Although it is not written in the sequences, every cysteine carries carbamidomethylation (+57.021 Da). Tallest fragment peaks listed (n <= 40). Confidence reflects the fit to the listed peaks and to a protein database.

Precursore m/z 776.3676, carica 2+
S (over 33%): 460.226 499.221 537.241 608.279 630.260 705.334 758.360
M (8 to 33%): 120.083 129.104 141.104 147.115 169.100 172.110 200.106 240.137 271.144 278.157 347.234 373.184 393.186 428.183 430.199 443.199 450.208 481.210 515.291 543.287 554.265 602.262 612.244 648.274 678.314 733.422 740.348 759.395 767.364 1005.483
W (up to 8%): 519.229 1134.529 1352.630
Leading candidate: QAAFEAQQAEW[Oxidation]EK, probability 0.35
Observed mass: 1550.721 Da
Labelled peaks:
mz,ion
460.23,y3-H2O
120.08,immonium F
767.36,p-H2O^2+
200.11,b2
129.10,y1-H2O
271.14,b3
147.12,y1
1005.48,y8
678.31,y5
172.11,a2
1134.53,y9
1352.63,y11

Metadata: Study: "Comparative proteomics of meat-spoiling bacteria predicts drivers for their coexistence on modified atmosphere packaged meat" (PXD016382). Conditions of this sample: material: bacterial cells; medium: meat simulation medium; time: exponential growth phase. Protein cleavage by trypsin. Instrument: Q Exactive HF-X (fragmentation by HCD).